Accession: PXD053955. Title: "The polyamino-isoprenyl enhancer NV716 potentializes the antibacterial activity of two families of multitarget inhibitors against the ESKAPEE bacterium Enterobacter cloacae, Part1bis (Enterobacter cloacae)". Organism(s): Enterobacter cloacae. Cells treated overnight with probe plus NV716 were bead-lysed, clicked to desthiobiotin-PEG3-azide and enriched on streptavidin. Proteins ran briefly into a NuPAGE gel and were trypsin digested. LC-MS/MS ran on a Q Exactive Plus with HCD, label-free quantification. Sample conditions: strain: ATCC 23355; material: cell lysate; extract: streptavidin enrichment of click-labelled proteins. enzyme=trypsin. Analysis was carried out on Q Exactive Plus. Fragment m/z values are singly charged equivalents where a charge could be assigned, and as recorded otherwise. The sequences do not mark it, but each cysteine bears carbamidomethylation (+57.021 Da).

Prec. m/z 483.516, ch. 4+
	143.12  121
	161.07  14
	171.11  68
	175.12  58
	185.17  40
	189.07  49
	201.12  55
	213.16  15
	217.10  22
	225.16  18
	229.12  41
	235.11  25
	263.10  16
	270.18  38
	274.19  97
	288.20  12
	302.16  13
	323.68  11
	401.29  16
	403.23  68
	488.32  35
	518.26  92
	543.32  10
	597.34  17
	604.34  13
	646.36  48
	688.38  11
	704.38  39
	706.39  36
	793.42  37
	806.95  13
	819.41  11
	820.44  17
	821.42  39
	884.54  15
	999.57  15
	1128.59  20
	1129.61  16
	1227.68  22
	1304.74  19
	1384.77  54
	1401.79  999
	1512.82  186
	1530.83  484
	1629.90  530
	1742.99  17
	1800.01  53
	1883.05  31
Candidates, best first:
- MGLVEPLRELFKDEVR (confident)
Modified residues: none
Calculated mass: 1930.0346 Da
Cleavages seen: 12 of 15
Neutral mass: 1930.035 Da
Peak assignments:
143.12  internal-GL-CO
161.07  a2+
171.11  internal-GL
175.12  y1+
185.17  internal-LV-CO
189.07  b2+
201.12  internal-VE-CO
213.16  internal-LV
229.12  internal-VE
270.18  internal-GLV
274.19  y2+
302.16  b3+
323.68  y5++
403.23  y3+
518.26  y4+
646.36  y5+
793.42  y6+
1304.74  y10+
1384.77  y11-NH3+
1401.79  y11+
1512.82  y12-H2O+
1530.83  y12+
1629.90  y13+
1742.99  y14+
1800.01  y15+